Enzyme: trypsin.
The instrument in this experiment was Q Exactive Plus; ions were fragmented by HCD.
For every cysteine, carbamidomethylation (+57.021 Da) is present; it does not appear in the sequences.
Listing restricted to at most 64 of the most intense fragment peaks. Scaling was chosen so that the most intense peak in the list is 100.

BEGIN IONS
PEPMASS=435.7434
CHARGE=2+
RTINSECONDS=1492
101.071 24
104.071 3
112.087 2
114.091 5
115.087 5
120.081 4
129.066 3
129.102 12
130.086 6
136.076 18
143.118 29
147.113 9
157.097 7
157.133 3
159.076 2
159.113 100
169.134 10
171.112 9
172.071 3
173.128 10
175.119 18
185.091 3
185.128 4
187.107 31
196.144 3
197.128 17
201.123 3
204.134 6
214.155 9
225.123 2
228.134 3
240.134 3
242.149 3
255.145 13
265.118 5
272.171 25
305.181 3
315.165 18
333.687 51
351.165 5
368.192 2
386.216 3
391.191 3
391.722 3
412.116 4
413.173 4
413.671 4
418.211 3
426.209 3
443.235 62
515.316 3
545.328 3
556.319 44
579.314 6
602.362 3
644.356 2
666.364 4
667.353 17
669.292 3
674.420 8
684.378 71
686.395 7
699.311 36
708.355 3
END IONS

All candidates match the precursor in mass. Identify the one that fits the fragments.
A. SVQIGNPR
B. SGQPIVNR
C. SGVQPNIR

SVQIGNPR, option A.

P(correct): 0.99
Identified fragments:
- imm Q, 101.071
- imm R-NH3, 112.087
- internal-IG-CO, 143.118
- a2, 159.113
- internal-IG, 171.112
- internal-GN, 172.071
- y1, 175.119
- b2, 187.107
- internal-QI-CO, 214.155
- internal-VQ, 228.134
- internal-QI, 242.149
- y2-NH3, 255.145
- y2, 272.171
- b3, 315.165
- y3, 386.216
- y4-NH3, 426.209
- y4, 443.235
- y5, 556.319
- y6-NH3, 667.353
- y6, 684.378